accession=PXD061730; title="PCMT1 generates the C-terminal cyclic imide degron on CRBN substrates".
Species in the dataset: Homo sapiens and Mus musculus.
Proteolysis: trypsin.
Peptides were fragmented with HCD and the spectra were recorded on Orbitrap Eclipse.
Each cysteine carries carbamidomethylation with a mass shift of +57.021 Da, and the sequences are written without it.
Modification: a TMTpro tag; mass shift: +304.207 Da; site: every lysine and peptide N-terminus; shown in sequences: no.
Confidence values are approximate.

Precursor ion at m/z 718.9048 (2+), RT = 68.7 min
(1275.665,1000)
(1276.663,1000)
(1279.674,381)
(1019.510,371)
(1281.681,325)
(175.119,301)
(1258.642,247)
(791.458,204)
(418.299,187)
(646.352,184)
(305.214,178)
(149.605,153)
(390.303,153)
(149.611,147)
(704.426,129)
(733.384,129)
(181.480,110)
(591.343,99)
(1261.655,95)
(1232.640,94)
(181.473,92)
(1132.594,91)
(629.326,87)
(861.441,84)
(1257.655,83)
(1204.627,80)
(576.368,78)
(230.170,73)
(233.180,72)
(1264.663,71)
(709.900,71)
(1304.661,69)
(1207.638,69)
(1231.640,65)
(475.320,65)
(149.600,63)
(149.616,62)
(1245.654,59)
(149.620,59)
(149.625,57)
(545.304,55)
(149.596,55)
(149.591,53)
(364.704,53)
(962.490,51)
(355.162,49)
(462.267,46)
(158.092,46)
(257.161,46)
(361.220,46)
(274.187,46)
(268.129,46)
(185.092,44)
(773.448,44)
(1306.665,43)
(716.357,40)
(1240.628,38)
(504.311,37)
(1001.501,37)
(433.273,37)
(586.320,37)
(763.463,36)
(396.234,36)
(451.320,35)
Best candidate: LGTQSPSTSVR [near certain]
Modifications: only the fixed ones
Bonds covered: 9 of 10
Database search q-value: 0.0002
Source protein: Kinase (Itpkb, B2RXC2)
Organism: Mus musculus
Residues whose order the peaks leave open: P6-S7
Fragment assignments: {"158.092": "y1-NH3", "175.119": "y1", "257.161": "y2-NH3", "274.187": "y2", "305.214": "intact tag", "361.220": "y3", "390.303": "a1", "418.299": "b1", "462.267": "y4", "475.320": "b2", "576.368": "b3", "629.326": "y6-NH3", "646.352": "y6", "704.426": "b4", "709.900": "precursor-H2O(2+)", "716.357": "y7-NH3", "733.384": "y7", "763.463": "a5", "773.448": "b5-H2O", "791.458": "b5", "861.441": "y8", "962.490": "y9", "1001.501": "y10-H2O", "1019.510": "y10", "1245.654": "b10-NH3"}